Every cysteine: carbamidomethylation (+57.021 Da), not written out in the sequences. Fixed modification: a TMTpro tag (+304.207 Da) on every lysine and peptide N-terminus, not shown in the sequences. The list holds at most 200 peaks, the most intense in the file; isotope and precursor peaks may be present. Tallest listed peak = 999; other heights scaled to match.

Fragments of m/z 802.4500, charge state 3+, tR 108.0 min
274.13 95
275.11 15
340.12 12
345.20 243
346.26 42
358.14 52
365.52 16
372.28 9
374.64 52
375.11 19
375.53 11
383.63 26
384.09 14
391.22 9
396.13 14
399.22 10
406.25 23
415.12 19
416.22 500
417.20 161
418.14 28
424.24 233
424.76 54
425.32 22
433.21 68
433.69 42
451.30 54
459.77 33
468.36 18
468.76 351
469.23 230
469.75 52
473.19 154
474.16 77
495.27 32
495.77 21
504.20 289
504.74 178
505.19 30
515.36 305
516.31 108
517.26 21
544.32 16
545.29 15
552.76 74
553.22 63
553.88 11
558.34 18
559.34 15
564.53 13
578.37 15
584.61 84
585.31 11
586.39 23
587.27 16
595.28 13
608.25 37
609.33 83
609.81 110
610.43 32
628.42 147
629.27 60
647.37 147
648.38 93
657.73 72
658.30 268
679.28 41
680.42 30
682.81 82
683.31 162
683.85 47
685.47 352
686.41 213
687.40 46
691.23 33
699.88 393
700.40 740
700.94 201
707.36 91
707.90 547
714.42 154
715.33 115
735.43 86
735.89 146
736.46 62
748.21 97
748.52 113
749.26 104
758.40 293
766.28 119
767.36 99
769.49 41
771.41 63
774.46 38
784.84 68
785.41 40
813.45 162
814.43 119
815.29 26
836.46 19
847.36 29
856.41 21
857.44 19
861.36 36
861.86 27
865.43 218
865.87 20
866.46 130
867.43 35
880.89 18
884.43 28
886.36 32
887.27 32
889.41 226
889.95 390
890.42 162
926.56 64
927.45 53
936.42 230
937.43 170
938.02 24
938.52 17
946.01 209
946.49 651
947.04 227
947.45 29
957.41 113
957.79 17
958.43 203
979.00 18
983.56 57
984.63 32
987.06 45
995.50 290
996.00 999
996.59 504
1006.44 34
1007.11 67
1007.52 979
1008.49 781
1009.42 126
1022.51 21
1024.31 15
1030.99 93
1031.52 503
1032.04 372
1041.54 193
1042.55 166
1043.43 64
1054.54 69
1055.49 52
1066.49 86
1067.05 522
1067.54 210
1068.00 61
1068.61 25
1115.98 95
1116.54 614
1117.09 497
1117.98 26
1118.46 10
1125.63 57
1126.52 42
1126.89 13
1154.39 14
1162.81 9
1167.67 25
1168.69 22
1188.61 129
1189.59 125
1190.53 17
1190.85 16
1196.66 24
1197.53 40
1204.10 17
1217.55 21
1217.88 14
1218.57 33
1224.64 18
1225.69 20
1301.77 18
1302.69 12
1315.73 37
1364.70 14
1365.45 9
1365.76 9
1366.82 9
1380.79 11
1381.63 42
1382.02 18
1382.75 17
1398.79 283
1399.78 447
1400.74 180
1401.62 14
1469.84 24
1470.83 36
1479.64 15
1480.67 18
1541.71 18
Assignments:
| m/z | ion |
|---|---|
| 274.13 | y(2) +VR |
| 345.20 | y(3) +A |
| 416.22 | y(4) +A |
| 515.36 | y(5) +V |
| 628.42 | y(6) +L |
| 685.47 | y(7) +G |
| 813.45 | y(8) +Q |
| 926.56 | y(9) +L |
| 1041.54 | y(10) +D |
| 1188.61 | y(11) +F |
| 1398.79 | y(13) +PL |
| 700.40 | y(13) 2+ |
| 1469.84 | y(14) +A |
| 735.89 | y(14) 2+ |
| 957.41 | y(19) 2+ |
| 406.25 | b(1) +T |
| 608.25 | b(3) +SD |
| 679.28 | b(4) +A |
| 766.28 | b(5) +S |
| 865.43 | b(6) +V |
| 936.42 | b(7) +A |
| 468.76 | b(7) 2+ |
| 1007.52 | b(8) +A |
| 609.81 | b(10) 2+ +PL |
| 683.31 | b(11) 2+ +F |
| 889.95 | b(15) 2+ |
| 946.49 | b(16) 2+ +L |
| 996.00 | b(17) 2+ +V |
| 1031.52 | b(18) 2+ +A |
| 1067.05 | b(19) 2+ +A |
| 1116.54 | b(20) 2+ +V |
| 417.20 | y(4) isotope |
| 516.31 | y(5) isotope |
| 629.27 | y(6) isotope |
| 937.43 | b(7) isotope |
| 1008.49 | b(8) isotope |
Plausible peptides: {"TSDASVAAPLFDLQGLVAAVR": "almost certain, 99%"}
Modified residues: only the fixed ones
Chemical formula: C101[13C]7H178N26[15N]2O33
Monoisotopic mass: 2404.3287 Da
Share of listed intensity explained: 47%
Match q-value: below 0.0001
Protein match: Polysaccharide chain length determinant N-terminal domain-containing protein (KY5_0163c, A0A291Q0G5)
Protein's organism: Streptomyces formicae
Stretches of unproven order: P9-L10

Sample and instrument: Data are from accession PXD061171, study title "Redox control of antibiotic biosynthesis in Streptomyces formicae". The sample analysed here came from Streptomyces formicae. Conditions of this sample: material: whole-cell biomass; medium: SFM agar; time: 5 days growth. Digestion enzyme: trypsin. Instrument: Orbitrap Eclipse (fragmentation by CID). Low-resolution MS/MS; allow 0.5 m/z on fragment masses.